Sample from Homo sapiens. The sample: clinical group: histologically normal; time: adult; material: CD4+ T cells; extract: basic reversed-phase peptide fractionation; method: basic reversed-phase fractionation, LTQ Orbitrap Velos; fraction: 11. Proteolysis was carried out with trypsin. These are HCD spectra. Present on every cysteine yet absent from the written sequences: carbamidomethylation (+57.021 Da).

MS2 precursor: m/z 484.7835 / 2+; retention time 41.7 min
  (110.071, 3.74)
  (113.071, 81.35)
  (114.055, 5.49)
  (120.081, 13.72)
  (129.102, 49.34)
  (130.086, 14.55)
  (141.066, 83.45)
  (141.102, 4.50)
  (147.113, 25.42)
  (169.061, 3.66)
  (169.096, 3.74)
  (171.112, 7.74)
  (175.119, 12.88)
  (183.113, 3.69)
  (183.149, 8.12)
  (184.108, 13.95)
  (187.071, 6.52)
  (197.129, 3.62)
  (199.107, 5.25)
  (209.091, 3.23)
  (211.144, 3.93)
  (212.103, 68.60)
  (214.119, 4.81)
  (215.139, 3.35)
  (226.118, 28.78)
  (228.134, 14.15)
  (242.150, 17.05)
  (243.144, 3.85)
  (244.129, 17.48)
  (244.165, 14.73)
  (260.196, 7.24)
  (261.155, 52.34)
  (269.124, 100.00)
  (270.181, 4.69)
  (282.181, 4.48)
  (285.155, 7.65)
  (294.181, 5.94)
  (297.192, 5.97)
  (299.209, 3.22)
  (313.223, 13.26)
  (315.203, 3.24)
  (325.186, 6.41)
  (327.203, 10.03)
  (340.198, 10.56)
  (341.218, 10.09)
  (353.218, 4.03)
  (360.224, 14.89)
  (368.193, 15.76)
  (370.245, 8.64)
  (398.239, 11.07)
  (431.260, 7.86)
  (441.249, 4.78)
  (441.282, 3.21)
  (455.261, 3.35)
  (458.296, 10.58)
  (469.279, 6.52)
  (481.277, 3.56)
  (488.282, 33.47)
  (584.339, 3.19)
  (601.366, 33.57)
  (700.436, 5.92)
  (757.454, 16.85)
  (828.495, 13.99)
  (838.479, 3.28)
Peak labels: 113.071 = a1 | 129.102 = y1-H2O | 130.086 = y1-NH3 | 141.066 = b1 | 147.113 = y1 | 171.112 = internal-LG | 184.108 = a2 | 212.103 = b2 | 214.119 = internal-VN | 228.134 = internal-AGV | 242.150 = internal-LGA | 243.144 = y2-H2O | 244.129 = y2-NH3 | 261.155 = y2 | 269.124 = b3 | 270.181 = internal-GVL | 285.155 = internal-AVN | 327.203 = internal-GVLG | 340.198 = a4 | 341.218 = internal-AGVL | 360.224 = y3 | 368.193 = b4 | 431.260 = y4 | 481.277 = b5 | 488.282 = y5 | 584.339 = y6-NH3 | 601.366 = y6 | 700.436 = y7 | 757.454 = y8 | 828.495 = y9
Sequence: (carb)-PAGVLGAVNK, 99%
Matched intensity: 76%
Species: Homo sapiens
Measured neutral mass: 967.552 Da